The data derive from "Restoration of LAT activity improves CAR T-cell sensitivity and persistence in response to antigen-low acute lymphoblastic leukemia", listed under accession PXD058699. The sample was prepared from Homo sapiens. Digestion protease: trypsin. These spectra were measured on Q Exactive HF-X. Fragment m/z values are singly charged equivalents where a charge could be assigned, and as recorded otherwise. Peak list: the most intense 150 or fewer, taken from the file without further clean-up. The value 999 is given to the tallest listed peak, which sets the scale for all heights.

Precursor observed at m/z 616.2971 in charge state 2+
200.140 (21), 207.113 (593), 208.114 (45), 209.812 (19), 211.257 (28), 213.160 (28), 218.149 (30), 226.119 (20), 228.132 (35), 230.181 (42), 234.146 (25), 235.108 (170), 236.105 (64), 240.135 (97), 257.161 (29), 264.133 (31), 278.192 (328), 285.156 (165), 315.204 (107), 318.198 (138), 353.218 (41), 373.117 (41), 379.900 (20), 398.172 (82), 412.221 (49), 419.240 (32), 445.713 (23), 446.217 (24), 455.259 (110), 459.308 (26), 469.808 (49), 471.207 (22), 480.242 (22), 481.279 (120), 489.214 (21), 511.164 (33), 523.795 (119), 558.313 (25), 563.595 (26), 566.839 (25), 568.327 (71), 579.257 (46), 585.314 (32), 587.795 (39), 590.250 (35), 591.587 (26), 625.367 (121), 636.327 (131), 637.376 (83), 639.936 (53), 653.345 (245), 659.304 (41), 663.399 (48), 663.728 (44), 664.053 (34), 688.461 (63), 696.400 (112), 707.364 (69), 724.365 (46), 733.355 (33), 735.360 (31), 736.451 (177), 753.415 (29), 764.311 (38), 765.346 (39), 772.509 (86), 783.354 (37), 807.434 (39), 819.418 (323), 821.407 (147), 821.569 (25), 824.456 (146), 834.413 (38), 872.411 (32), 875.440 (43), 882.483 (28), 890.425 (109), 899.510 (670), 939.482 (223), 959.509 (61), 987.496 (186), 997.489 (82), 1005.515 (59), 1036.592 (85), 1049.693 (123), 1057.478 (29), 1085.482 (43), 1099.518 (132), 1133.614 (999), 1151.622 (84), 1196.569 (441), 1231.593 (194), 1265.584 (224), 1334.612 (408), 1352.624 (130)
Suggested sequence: SFYVRPS(ph)PAK
Confidence in the match: confident, 99%
Alternative assignments: none
Formula: C54H83N14O17P; Precursor mass error: -0.1 ppm; Backbone bonds with an ion: 7 of 9; Protein: Telomeric repeat-binding factor 2-interacting protein 1 (TERF2IP, Q9NYB0); Organism: Homo sapiens; Observed mass: 1230.580 Da
Matched peaks: y2-H2O = 200.140, a2 = 207.113, a2 M+1 = 208.114, y2 = 218.149, b2 = 235.108, y3 = 315.204, b3 = 398.172, int YVR = 419.240, y5-H3PO4 = 481.279, y9-H3PO4^2+ = 523.795, y5 = 579.257, b5-NH3 = 636.327, y6-H3PO4 = 637.376, b5 = 653.345, y6 = 735.360, y7-H3PO4 = 736.451, b7-H3PO4 = 819.418, y7 = 834.413, y8-H3PO4 = 899.510, b9-H3PO4 = 987.496, y8 = 997.489, b9 = 1085.482, parent = 1231.593